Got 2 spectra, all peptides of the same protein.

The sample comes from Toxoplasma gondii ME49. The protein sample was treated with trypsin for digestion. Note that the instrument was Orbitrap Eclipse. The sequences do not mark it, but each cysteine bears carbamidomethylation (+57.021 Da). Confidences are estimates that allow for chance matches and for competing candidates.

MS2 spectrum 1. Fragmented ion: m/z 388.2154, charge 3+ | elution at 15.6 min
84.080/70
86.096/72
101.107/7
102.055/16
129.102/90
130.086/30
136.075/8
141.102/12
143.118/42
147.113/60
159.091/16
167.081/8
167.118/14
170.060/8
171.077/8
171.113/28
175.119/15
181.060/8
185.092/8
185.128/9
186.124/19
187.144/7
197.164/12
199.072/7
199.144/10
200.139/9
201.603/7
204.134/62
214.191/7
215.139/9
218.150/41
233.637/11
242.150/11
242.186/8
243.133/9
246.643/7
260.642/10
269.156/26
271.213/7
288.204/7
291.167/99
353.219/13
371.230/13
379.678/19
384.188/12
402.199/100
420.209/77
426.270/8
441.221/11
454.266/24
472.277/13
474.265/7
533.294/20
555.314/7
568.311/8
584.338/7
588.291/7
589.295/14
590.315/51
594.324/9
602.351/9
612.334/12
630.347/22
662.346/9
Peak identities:
402.20 y4-H2O
291.17 y3
129.10 y1-H2O
420.21 y4
86.10 imm(L/I)
84.08 imm(K-NH3)
204.13 y2
147.11 y1
590.32 y6
143.12 GL-CO internal
130.09 y1-NH3
171.11 GL internal
454.27 b4-H2O
630.35 b6
533.29 y5
186.12 y2-H2O
102.06 imm(E)
353.22 b3-H2O
371.23 b3
472.28 b4
612.33 b6-H2O
243.13 IE internal
602.35 a6
215.14 IE-CO internal
242.19 b2
201.60 y4-H2O^2+
214.19 a2
101.11 a1
555.31 b5-H2O
Match: KIETTGLESGK [very strong, 99%]

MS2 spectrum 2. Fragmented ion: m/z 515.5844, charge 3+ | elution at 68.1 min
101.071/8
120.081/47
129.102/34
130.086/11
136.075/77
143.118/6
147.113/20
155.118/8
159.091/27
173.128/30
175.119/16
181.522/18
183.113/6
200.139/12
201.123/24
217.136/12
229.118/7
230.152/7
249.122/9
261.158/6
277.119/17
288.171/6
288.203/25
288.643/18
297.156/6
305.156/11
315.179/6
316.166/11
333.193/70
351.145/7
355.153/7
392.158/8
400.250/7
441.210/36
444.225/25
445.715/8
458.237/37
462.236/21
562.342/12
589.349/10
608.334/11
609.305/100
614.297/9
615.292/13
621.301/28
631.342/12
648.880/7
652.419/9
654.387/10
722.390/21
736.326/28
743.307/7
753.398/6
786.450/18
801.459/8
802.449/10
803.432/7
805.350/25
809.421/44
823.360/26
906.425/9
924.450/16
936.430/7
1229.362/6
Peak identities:
609.31 y4
136.08 imm(Y)
333.19 y2
120.08 imm(F)
809.42 y6
458.24 b5
441.21 b5-NH3
129.10 y1-H2O
173.13 SL-CO internal
621.30 b6
736.33 b7
159.09 imm(W)
823.36 b8
805.35 b8-H2O
444.23 y3-H2O
201.12 SL internal
462.24 y3
722.39 y5
147.11 y1
277.12 FE internal
924.45 y7
305.16 y4^2+
130.09 y1-NH3
316.17 y2-NH3
249.12 FE-CO internal
392.16 GGNY internal
230.15 b2
183.11 SL-H2O internal
Match: KTGGNYDSLFEWK [very strong, 99%]

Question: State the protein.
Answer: Uncharacterized protein (TGME49_230850, A0A125YFA7).

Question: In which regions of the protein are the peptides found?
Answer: KIETTGLESGK (174-184), KTGGNYDSLFEWK (418-430).

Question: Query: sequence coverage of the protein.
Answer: Coverage = 24/476 residues = 5%.